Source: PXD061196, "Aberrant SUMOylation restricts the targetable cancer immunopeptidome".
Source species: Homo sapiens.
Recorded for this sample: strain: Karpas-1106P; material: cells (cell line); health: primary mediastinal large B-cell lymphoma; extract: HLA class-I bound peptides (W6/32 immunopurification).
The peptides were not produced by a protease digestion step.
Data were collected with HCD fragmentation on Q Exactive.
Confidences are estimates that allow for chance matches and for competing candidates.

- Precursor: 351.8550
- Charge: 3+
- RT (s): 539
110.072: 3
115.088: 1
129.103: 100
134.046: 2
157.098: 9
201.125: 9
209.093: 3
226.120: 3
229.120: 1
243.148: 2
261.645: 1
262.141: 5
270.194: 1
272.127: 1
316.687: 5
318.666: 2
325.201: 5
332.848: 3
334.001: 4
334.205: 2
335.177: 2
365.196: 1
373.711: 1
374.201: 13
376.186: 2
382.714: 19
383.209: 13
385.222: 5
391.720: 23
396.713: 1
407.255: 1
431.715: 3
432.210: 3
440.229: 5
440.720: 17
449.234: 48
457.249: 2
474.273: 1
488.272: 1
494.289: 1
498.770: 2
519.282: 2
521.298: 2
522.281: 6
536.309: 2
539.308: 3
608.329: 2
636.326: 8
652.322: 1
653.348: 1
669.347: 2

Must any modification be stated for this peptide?
No, there is none to report.

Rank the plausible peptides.
GVDIRHNKD
Confidence: confident

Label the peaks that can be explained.
134.046  y(1)
262.141  y(2)
376.186  y(3)
669.347  y(5)
335.177  y(5)++
391.720  y(6)++
449.234  y(7)++
498.770  y(8)++
332.848  y(8)+++
157.098  b(2)
272.127  b(3)
396.713  b(7)++
652.322  y(5)-NH3
382.714  y(6)-H2O++
383.209  y(6)-NH3++
440.229  y(7)-H2O++
440.720  y(7)-NH3++
129.103  a(2)
201.125  int DI-CO
229.120  int DI
243.148  int NK
270.194  int IR
385.222  int DIR
407.255  int IRH
521.298  int IRHN
522.281  int DIRH
536.309  int RHNK
110.072  imm(H)